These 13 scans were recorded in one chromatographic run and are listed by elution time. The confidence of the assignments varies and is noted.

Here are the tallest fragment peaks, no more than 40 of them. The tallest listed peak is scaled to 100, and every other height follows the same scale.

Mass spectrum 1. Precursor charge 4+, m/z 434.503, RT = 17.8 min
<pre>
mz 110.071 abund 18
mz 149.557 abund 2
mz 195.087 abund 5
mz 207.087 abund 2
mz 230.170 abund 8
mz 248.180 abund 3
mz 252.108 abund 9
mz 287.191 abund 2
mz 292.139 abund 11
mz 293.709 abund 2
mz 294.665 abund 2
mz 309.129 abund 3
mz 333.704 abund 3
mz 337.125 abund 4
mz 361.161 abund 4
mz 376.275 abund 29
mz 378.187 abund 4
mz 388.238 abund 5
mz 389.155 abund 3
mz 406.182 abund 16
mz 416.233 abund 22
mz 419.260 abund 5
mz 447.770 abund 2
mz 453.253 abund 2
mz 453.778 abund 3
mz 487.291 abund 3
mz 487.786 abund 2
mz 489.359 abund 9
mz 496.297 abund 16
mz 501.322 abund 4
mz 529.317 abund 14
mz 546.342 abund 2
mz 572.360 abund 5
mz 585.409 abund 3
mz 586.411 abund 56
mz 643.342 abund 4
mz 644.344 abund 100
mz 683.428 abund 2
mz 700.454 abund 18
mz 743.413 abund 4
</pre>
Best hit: [+229.1629]-GELDVPGHNPLK[+229.1629] isolated at M+1
Conf.: 99%
Runners-up: nothing close
Order taken from the database: none
Assignments:
y(1)+: 376.275
y(2)+: 489.359
y(3)+: 586.411
y(3)++: 293.709
y(4)+: 700.454
y(5)++: 419.260
y(6)++: 447.770
y(7)++: 496.297
b(1)+: 287.191
b(2)+: 416.233
b(3)+: 529.317
b(4)+: 644.344
b(5)+: 743.413
y(4)-NH3+: 683.428
y(7)-NH3++: 487.786
a(2)+: 388.238
a(3)+: 501.322
internal-GH: 195.087
internal-HN: 252.108
internal-PGH: 292.139
internal-GHN: 309.129
internal-PGHN: 406.182
imm H: 110.071
cleaved tag: 230.170

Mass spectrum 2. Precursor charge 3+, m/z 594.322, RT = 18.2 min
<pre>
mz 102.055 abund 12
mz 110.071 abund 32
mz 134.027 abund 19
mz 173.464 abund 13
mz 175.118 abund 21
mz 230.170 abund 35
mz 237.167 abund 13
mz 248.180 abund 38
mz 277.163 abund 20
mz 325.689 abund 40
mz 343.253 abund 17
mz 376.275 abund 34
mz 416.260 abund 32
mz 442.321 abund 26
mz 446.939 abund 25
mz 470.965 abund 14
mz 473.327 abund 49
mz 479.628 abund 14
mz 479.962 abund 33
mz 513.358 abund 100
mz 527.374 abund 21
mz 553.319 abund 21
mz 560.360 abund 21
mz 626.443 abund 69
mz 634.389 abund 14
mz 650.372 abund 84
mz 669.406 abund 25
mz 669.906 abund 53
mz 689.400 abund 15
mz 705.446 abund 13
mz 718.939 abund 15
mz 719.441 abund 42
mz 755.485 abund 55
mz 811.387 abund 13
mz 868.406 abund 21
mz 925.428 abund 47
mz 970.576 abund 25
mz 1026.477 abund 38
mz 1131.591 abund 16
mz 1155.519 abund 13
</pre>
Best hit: unknown

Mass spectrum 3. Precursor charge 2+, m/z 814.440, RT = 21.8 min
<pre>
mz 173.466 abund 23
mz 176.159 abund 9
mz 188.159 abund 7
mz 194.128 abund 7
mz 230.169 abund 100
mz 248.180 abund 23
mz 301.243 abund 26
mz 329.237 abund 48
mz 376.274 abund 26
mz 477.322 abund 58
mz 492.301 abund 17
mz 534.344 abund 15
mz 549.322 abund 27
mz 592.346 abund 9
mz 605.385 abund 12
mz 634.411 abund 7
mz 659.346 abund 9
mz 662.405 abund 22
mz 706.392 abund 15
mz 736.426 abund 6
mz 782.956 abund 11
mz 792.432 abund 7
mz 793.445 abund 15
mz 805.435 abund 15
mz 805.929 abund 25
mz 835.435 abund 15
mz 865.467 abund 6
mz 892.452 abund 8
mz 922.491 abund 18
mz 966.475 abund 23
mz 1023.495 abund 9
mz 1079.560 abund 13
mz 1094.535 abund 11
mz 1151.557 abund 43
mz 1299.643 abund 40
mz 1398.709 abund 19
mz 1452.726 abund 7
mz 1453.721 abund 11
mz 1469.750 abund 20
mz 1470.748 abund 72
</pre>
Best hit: [+229.1629]-VYLME[+57.0215]NDTK[+229.1629]
Conf.: 35%
Runners-up: [+229.1629]-VYLM[+57.0215]ENDTK[+229.1629] (25%)
Assignments (best match):
y(1)+: 376.274
y(2)+: 477.322
y(3)+: 592.346
y(4)+: 706.392
y(5)+: 892.452
y(6)+: 1023.495
y(8)+: 1299.643
b(1)+: 329.237
b(2)+: 492.301
b(3)+: 605.385
b(4)+: 736.426
b(5)+: 922.491
b(7)+: 1151.557
a(1)+: 301.243
parent-H2O++: 805.435
parent-NH3++: 805.929
cleaved tag: 230.169

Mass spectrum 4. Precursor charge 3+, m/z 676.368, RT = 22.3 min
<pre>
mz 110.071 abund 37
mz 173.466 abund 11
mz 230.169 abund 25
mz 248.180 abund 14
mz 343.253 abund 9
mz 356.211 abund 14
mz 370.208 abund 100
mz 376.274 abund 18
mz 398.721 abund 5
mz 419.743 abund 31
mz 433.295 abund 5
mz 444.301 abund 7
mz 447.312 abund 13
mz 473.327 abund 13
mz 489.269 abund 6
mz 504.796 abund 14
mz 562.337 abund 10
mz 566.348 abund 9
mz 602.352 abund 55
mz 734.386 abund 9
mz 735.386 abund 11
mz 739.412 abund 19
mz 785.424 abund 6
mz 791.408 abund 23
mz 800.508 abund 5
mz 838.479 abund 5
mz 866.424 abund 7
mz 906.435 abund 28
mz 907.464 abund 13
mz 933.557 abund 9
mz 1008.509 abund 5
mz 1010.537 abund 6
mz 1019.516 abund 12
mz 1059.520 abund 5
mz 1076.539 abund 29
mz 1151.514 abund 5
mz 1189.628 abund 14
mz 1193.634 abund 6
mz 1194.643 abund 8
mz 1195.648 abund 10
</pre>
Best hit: [+229.1629]-AMGLHVIGIDGGDE[+57.0215]K[+229.1629]
Conf.: 75%
Runners-up: nothing close
Assignments:
y(1)+: 376.274
y(2)+: 562.337
y(4)+: 734.386
y(5)+: 791.408
y(6)+: 906.435
y(7)+: 1019.516
y(8)+: 1076.539
y(9)+: 1189.628
b(3)+: 489.269
b(4)+: 602.352
b(5)+: 739.412
b(5)++: 370.208
b(6)+: 838.479
b(6)++: 419.743
b(8)++: 504.796
y(8)-NH3+: 1059.520
b(7)-H2O+: 933.557
imm H: 110.071
cleaved tag: 230.169

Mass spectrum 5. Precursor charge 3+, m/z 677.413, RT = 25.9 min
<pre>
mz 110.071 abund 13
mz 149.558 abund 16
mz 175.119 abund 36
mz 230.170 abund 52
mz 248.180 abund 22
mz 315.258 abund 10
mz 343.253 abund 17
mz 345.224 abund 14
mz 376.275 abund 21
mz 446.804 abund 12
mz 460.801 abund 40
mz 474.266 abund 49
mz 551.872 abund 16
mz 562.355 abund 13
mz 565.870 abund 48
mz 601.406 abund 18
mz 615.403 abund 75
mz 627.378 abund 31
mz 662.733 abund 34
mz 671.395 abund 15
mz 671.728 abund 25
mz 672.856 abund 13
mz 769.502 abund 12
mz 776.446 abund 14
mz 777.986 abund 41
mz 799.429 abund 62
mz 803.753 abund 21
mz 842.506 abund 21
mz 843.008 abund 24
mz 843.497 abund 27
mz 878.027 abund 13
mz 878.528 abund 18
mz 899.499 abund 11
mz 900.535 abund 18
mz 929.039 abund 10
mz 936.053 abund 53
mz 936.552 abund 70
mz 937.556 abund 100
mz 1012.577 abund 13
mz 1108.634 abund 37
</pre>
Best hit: [+229.1629]-LGYK[+229.1629]PLVPLDEAVR isolated at M+2
Conf.: 99%
Runners-up: nothing close
Order taken from the database: G2-K4, P5-L6, P8-D10
Assignments:
y(1)+: 175.119
y(3)+: 345.224
y(4)+: 474.266
y(7)+: 799.429
y(10)+: 1108.634
y(13)++: 843.497
b(1)+: 343.253
b(4)++: 460.801
b(6)++: 565.870
b(7)++: 615.403
b(10)++: 777.986
b(11)++: 842.506
b(12)++: 878.027
a(1)+: 315.258
cleaved tag: 230.170
b(11)++ isotope: 843.008
b(12)++ isotope: 878.528

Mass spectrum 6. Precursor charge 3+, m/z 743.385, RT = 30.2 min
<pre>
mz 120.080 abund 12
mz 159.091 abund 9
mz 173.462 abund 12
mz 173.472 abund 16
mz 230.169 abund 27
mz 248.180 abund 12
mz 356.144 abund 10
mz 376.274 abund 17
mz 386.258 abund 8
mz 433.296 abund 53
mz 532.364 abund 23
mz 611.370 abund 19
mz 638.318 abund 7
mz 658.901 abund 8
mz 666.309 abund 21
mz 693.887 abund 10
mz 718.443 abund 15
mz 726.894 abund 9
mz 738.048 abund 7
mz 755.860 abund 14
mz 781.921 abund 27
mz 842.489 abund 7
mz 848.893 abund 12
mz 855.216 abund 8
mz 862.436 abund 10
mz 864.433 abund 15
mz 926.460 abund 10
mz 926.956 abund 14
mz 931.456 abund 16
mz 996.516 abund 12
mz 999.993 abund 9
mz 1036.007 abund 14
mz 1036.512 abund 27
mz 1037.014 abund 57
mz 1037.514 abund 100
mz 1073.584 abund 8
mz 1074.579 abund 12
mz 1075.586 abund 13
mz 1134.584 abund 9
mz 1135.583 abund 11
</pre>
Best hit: [+229.1629]-FC[+57.0215]EPVVTAPEEWVGK[+229.1629] with a sodium ion in place of a proton (+21.982 Da); the site is not settled
Conf.: 90%
Runners-up: nothing close
Assignments:
y(1)+: 376.274
y(2)+: 433.296
y(3)+: 532.364
y(4)+: 718.443
y(12)++: 781.921
y(14)++: 926.460
b(3)+: 666.309
b(5)+: 862.436
a(3)+: 638.318
imm F: 120.080
imm W: 159.091
cleaved tag: 230.169
y(14)++ isotope: 926.956

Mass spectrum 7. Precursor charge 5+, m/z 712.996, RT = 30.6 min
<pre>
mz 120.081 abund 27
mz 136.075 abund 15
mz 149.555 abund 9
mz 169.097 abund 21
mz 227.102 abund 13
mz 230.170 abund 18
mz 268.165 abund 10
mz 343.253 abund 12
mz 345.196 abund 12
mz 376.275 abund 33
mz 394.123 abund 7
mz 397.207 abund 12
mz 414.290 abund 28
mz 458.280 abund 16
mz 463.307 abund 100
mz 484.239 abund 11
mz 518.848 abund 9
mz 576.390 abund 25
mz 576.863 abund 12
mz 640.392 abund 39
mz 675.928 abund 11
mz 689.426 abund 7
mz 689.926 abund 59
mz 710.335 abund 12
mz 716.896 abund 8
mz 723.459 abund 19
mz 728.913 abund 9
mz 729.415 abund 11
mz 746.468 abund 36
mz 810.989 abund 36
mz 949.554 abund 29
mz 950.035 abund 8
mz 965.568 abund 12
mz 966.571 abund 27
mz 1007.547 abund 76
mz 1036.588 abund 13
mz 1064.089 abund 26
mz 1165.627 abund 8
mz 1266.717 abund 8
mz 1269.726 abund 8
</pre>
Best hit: [+229.1629]-IAPPAK[+229.1629]DQVIEYDDLPAVESPEFLSK[+229.1629] isolated at M+2
Conf.: 99%
Runners-up: nothing close
Order taken from the database: P3-K6, D7-Q8, Y12-D13, P16-V18, P21-E22
Assignments:
y(1)+: 376.275
y(2)+: 463.307
y(3)+: 576.390
y(4)+: 723.459
y(6)+: 949.554
y(7)+: 1036.588
y(8)+: 1165.627
y(11)++: 716.896
b(1)+: 343.253
b(2)+: 414.290
b(6)++: 518.848
b(8)++: 640.392
b(9)++: 689.926
b(10)++: 746.468
b(11)++: 810.989
b(13)++: 950.035
b(14)++: 1007.547
b(15)++: 1064.089
internal-AP: 169.097
internal-PE: 227.102
internal-PAV: 268.165
internal-YDD: 394.123
internal-DLPA: 397.207
internal-PAVES: 484.239
imm F: 120.081
imm Y: 136.075
cleaved tag: 230.170

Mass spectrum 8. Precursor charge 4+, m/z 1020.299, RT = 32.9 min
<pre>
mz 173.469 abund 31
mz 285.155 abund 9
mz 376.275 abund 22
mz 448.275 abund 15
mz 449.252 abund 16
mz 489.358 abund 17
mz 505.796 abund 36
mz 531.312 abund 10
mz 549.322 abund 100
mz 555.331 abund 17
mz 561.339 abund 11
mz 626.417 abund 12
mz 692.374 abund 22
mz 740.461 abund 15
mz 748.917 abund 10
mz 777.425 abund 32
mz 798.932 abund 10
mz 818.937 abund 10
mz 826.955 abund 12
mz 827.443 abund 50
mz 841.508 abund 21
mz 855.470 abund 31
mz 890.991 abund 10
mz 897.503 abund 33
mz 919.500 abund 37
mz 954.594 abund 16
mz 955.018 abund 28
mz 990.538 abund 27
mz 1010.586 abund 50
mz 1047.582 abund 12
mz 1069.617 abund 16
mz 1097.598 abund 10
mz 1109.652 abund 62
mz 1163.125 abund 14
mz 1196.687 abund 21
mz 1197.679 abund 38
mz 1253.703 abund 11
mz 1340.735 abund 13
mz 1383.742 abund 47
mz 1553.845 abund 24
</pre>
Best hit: [+229.1629]-AFTPPPGLVSGSQQGVMTLAAGAGVGIGEGADLTNHLK[+229.1629] isolated at M+1
Conf.: 99%
Runners-up: nothing close
Order taken from the database: A1-F2, P4-G7, Q13-V16, T18-L19, G28-E29, G30-A31
Assignments:
y(1)+: 376.275
y(2)+: 489.358
y(3)+: 626.417
y(4)+: 740.461
y(5)+: 841.508
y(6)+: 954.594
y(7)+: 1069.617
y(9)+: 1197.679
y(11)+: 1383.742
y(11)++: 692.374
y(12)++: 748.917
y(13)+: 1553.845
y(13)++: 777.425
y(14)++: 826.955
y(15)++: 855.470
y(16)++: 890.991
y(17)++: 919.500
y(18)++: 955.018
y(19)++: 990.538
y(21)++: 1097.598
y(22)++: 1163.125
b(2)+: 448.275
b(3)+: 549.322
b(7)+: 897.503
b(8)+: 1010.586
b(9)+: 1109.652
b(10)+: 1196.687
b(11)+: 1253.703
b(12)+: 1340.735
b(3)-H2O+: 531.312
internal-QGV: 285.155
internal-PPPGLV: 561.339

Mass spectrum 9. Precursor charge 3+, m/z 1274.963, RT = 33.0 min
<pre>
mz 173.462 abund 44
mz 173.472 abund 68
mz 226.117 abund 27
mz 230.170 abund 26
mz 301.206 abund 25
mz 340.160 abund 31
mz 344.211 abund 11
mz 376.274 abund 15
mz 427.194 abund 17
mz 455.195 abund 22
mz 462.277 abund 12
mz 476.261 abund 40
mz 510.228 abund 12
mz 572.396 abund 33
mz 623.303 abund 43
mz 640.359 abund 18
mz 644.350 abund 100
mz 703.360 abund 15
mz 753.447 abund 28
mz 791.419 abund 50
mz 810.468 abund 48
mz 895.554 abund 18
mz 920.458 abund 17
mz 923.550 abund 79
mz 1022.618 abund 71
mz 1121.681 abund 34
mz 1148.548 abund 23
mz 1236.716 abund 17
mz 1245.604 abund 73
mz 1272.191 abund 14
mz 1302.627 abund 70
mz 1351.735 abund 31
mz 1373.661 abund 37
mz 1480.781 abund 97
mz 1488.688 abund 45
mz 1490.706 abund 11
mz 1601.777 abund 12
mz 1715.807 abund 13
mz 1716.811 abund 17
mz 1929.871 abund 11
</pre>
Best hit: [+229.1629]-APQNLGIVVDDEPQN[+0.9840]STVNIDAGPPMEFPAPFGR
Conf.: 45%
Runners-up: [+229.1629]-APQNLGIVVDDEPQNSTVN[+0.9840]IDAGPPMEFPAPFGR (25%); [+229.1629]-APQNLGIVVDDEPQ[+0.9840]NSTVNIDAGPPMEFPAPFGR (10%); [+229.1629]-APQNLGIVVDDEPQNSTVNIDAGPPMEFPAPFGR isolated at M+1 (5%)
Assignments (best match):
y(4)+: 476.261
y(6)+: 644.350
y(7)+: 791.419
y(8)+: 920.458
y(10)+: 1148.548
y(11)+: 1245.604
y(11)++: 623.303
y(12)+: 1302.627
y(13)+: 1373.661
y(14)+: 1488.688
y(15)+: 1601.777
y(16)+: 1715.807
b(1)+: 301.206
b(4)+: 640.359
b(5)+: 753.447
b(6)+: 810.468
b(7)+: 923.550
b(8)+: 1022.618
b(9)+: 1121.681
b(10)+: 1236.716
b(11)+: 1351.735
b(12)+: 1480.781
a(7)+: 895.554
internal-PQ: 226.117
internal-PQN: 340.160
internal-PPME: 455.195
cleaved tag: 230.170
y(16)+ isotope: 1716.811

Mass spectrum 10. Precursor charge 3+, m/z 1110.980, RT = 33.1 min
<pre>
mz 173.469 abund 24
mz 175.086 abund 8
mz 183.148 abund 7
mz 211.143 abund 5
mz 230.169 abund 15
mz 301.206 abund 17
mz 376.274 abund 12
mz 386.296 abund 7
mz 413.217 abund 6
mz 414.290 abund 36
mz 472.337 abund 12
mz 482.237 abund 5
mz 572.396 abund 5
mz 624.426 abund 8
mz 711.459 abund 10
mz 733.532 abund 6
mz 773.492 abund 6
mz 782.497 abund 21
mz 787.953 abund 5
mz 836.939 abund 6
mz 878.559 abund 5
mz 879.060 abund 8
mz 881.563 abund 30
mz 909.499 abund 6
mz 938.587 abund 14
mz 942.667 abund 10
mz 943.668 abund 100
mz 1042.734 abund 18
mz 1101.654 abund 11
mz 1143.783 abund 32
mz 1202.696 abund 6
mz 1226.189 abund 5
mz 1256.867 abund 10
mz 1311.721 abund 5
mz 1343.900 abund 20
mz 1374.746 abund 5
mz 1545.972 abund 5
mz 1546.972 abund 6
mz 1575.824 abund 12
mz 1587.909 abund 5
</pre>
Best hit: [+229.1629]-AIPLSAVGYTGDSNPLW[+15.9949]SITVPLK[+229.1629]K[+229.1629]
Conf.: 90%
Runners-up: nothing close
Order taken from the database: P3-L4, G11-D12, S13-N14, P15-L16, P22-L23
Assignments:
y(1)+: 376.274
y(2)+: 733.532
y(4)+: 943.668
y(4)++: 472.337
y(5)+: 1042.734
y(6)+: 1143.783
y(6)++: 572.396
y(7)+: 1256.867
y(8)+: 1343.900
y(9)+: 1545.972
y(9)++: 773.492
y(11)++: 878.559
b(1)+: 301.206
b(2)+: 414.290
b(4)+: 624.426
b(5)+: 711.459
b(6)+: 782.497
b(7)+: 881.563
b(8)+: 938.587
b(9)+: 1101.654
b(10)+: 1202.696
b(12)+: 1374.746
b(14)+: 1575.824
a(2)+: 386.296
internal-IP-CO: 183.148
internal-IP: 211.143
internal-PLW[+15.9949]: 413.217
cleaved tag: 230.169
y(11)++ isotope: 879.060
y(9)+ isotope: 1546.972

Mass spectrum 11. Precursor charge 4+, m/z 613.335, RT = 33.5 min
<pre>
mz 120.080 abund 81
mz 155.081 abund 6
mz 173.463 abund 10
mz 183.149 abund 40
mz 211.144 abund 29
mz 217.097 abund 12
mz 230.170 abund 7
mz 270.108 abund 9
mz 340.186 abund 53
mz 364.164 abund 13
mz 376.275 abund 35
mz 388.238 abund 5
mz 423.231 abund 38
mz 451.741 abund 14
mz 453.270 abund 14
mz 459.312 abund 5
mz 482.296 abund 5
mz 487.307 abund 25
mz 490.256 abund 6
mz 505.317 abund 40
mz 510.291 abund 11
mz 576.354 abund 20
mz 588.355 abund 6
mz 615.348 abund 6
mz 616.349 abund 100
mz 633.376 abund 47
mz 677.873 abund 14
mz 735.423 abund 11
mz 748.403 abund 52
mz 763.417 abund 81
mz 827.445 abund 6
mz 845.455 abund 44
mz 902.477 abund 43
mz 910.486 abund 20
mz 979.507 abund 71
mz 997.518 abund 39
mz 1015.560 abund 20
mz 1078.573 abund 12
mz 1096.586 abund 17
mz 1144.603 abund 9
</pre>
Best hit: [+229.1629]-TGVEFFSVPIELGPN[+0.9840]GAEK[+229.1629]
Conf.: 99%
Runners-up: nothing close
Order taken from the database: T1-G2, P9-I10
Assignments:
y(1)+: 376.275
y(2)+: 505.317
y(3)+: 576.354
y(4)+: 633.376
y(5)+: 748.403
y(6)+: 845.455
y(6)++: 423.231
y(7)+: 902.477
y(7)++: 451.741
y(8)+: 1015.560
y(9)+: 1144.603
y(11)++: 677.873
b(2)+: 388.238
b(3)+: 487.307
b(4)+: 616.349
b(5)+: 763.417
b(6)+: 910.486
b(7)+: 997.518
b(8)+: 1096.586
y(6)-H2O+: 827.445
b(7)-H2O+: 979.507
b(8)-H2O+: 1078.573
a(3)+: 459.312
a(4)+: 588.355
a(5)+: 735.423
internal-GP: 155.081
internal-PI-CO: 183.149
internal-PI: 211.144
internal-GPN[+0.9840]: 270.108
internal-PIE: 340.186
internal-PIEL: 453.270
internal-PIELG: 510.291
imm F: 120.080
cleaved tag: 230.170

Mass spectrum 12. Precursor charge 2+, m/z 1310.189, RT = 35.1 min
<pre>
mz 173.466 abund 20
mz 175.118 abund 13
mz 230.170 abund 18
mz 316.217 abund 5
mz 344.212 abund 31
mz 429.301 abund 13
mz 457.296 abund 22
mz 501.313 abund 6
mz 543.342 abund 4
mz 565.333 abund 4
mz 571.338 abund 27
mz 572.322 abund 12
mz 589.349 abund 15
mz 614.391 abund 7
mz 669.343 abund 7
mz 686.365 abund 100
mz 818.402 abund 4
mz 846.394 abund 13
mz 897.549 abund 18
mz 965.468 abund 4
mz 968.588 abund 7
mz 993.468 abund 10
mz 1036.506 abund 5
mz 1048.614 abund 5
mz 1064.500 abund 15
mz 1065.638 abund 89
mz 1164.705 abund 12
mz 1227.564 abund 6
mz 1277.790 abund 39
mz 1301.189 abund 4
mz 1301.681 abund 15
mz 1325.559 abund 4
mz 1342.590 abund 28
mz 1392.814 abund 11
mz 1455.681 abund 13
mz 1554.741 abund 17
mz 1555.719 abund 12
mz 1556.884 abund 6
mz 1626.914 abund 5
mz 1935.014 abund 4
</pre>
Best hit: [+229.1629]-NLNN[+0.9840]C[+57.0215]FAYDLVPAPSVLAAALR
Conf.: 90%
Runners-up: [+229.1629]-NLN[+0.9840]NC[+57.0215]FAYDLVPAPSVLAAALR (10%)
Order taken from the database: P14-V16, A18-L21
Assignments (best match):
y(1)+: 175.118
y(5)+: 501.313
y(6)+: 614.391
y(9)+: 897.549
y(10)+: 968.588
y(11)+: 1065.638
y(12)+: 1164.705
y(13)+: 1277.790
y(14)+: 1392.814
y(16)+: 1626.914
b(1)+: 344.212
b(2)+: 457.296
b(3)+: 571.338
b(4)+: 686.365
b(5)+: 846.394
b(6)+: 993.468
b(7)+: 1064.500
b(8)+: 1227.564
b(9)+: 1342.590
b(10)+: 1455.681
b(11)+: 1554.741
y(11)-NH3+: 1048.614
b(4)-NH3+: 669.343
b(9)-NH3+: 1325.559
a(1)+: 316.217
a(2)+: 429.301
a(3)+: 543.342
a(5)+: 818.402
a(6)+: 965.468
a(7)+: 1036.506
parent-H2O++: 1301.189
parent-NH3++: 1301.681
internal-PAPSVL: 565.333
cleaved tag: 230.170

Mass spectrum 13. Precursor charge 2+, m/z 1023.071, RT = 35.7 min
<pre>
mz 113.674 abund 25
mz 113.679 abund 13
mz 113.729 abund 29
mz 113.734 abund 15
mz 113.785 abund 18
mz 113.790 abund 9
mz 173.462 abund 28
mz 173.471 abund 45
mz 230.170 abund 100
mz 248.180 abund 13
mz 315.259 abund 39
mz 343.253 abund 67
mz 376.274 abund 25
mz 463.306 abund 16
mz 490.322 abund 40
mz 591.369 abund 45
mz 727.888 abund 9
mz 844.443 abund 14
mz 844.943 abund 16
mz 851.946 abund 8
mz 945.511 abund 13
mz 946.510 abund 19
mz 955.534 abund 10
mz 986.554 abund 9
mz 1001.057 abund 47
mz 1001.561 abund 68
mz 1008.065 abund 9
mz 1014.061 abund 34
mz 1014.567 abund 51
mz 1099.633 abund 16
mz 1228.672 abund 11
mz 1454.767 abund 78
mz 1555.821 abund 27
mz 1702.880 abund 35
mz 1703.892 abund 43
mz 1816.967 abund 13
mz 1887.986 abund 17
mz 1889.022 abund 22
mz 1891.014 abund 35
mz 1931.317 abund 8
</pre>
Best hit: none found

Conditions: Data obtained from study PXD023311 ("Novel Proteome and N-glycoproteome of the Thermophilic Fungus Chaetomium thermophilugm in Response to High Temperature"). Origin (species): Thermochaetoides thermophila. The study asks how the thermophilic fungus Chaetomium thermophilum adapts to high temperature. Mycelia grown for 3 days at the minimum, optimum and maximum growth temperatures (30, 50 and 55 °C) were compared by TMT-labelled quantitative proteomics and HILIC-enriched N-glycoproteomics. The proteins were cleaved with trypsin. The measurements used Q Exactive Plus as the mass spectrometer and HCD for fragmentation.